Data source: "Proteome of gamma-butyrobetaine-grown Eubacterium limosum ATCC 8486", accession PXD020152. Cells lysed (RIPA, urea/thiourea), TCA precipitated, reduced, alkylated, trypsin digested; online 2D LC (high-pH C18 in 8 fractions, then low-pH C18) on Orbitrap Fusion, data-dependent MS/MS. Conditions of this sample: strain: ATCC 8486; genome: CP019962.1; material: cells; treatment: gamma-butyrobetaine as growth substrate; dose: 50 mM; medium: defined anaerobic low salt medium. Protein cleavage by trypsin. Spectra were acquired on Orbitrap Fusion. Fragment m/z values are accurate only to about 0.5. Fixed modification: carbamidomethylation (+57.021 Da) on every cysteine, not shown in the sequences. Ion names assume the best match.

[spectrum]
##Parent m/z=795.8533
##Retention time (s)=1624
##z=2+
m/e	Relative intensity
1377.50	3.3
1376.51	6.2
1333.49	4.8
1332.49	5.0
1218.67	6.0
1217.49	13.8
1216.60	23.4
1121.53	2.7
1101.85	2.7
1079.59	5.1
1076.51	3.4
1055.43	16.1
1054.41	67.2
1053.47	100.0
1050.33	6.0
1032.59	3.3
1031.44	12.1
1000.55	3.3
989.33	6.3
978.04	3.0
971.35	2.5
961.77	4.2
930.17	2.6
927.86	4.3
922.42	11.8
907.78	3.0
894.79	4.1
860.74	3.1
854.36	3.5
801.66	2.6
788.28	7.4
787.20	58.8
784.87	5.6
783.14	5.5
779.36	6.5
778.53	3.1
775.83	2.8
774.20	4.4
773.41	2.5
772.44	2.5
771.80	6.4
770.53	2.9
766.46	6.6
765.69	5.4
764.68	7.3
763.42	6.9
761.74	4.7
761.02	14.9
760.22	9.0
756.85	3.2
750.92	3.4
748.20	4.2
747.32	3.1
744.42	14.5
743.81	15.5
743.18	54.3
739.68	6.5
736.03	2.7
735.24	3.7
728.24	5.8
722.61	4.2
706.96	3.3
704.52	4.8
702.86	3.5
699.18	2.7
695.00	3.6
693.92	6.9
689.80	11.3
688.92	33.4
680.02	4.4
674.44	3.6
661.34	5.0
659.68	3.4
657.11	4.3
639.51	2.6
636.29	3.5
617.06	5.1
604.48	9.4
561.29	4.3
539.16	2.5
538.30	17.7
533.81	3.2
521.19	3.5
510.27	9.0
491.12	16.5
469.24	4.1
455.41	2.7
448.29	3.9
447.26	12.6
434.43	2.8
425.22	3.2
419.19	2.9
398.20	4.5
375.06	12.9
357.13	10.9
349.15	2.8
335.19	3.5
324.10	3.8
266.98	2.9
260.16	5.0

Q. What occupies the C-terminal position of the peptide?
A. The residue is lysine (K).

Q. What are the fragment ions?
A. y9+ (1053.47), y9+ 13C (1054.41), precursor-H2O++ (787.20), y11++ (688.92), y10+ (1216.60), b4+ or y4+ (538.30), y10+ 13C (1217.49), b3+ or y3+ (375.06), b3-H2O+ (357.13), a4+ (510.27), y11+ (1376.51), y2+ (260.16), y11+ 13C (1377.50)

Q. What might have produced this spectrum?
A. ITCYPDSDTYDLK 0.99

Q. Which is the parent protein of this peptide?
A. DUF5067 domain-containing protein (B2M23_15485, A0AAC9QWE8), residues 129 to 141.